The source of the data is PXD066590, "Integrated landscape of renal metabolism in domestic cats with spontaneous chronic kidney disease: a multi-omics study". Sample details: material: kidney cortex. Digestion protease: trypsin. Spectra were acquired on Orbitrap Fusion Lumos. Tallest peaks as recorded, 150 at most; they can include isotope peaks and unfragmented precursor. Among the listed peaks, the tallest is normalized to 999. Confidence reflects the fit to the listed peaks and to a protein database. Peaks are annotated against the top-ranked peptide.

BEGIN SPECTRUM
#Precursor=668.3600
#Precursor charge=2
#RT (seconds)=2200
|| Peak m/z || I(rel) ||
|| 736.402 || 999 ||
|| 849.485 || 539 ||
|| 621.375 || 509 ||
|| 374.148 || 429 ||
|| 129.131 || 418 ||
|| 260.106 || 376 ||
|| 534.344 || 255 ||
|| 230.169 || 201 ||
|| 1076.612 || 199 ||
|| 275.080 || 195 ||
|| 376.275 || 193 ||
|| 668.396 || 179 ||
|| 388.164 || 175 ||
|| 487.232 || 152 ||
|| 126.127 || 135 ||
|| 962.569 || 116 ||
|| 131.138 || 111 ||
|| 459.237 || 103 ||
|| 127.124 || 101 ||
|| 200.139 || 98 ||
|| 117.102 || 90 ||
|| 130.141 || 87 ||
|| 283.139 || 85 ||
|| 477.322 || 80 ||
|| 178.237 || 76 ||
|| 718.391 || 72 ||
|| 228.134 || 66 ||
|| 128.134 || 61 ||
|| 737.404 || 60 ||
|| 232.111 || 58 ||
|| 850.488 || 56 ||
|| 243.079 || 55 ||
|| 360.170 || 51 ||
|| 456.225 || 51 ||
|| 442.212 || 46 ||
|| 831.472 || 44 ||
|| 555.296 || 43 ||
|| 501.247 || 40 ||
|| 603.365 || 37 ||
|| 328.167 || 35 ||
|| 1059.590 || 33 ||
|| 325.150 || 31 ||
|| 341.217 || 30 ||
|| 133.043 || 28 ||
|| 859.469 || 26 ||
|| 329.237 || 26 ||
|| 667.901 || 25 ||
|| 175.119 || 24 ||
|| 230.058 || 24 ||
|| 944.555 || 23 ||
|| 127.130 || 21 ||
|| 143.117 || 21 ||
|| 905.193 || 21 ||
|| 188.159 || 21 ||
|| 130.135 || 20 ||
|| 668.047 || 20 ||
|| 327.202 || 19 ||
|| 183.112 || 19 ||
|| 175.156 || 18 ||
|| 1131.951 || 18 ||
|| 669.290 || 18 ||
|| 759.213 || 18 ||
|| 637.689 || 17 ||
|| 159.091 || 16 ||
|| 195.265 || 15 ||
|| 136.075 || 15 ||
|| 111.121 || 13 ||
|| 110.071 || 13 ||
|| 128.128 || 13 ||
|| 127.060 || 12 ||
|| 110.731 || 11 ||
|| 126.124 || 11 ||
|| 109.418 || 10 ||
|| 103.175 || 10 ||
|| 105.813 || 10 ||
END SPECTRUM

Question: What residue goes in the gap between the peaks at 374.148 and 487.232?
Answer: The observed gap, 113.084, agrees with the residue mass of leucine or isoleucine (L/I), 113.084.

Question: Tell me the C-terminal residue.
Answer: It is lysine (K).

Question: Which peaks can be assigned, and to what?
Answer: [(736.402, "y5"), (849.485, "y6"), (621.375, "y4"), (374.148, "b3"), (129.131, "reporter ion"), (260.106, "b2"), (534.344, "y3"), (230.169, "tag ion"), (1076.612, "y8"), (275.080, "C(cam)N internal"), (376.275, "y1"), (388.164, "C(cam)NL internal"), (487.232, "b4"), (126.127, "reporter ion"), (962.569, "y7"), (131.138, "reporter ion"), (459.237, "a4"), (127.124, "reporter ion"), (200.139, "NL-CO internal"), (130.141, "reporter ion"), (477.322, "y2"), (718.391, "y5-H2O"), (228.134, "NL internal"), (128.134, "reporter ion"), (737.404, "y5 M+1"), (232.111, "a2"), (850.488, "y6 M+1"), (831.472, "y6-H2O"), (501.247, "C(cam)NLI internal"), (603.365, "y4-H2O"), (1059.590, "y8-NH3"), (341.217, "NLI internal"), (133.043, "imm. C(cam)"), (944.555, "y7-H2O"), (127.130, "reporter ion"), (130.135, "reporter ion"), (128.128, "reporter ion"), (126.124, "reporter ion")]

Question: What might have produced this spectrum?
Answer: VC(cam)NLIDSGTK(tmt), 0.99

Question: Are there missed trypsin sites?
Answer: Missed sites: 0.

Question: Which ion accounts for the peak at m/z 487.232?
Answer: The peak at m/z 487.232 is b4: the first 4 residues (VCNL), charge 1+.

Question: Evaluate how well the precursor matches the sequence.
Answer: Computed m/z 668.3606, giving -0.9 ppm error.

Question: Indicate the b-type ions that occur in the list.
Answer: b2, b3 and b4.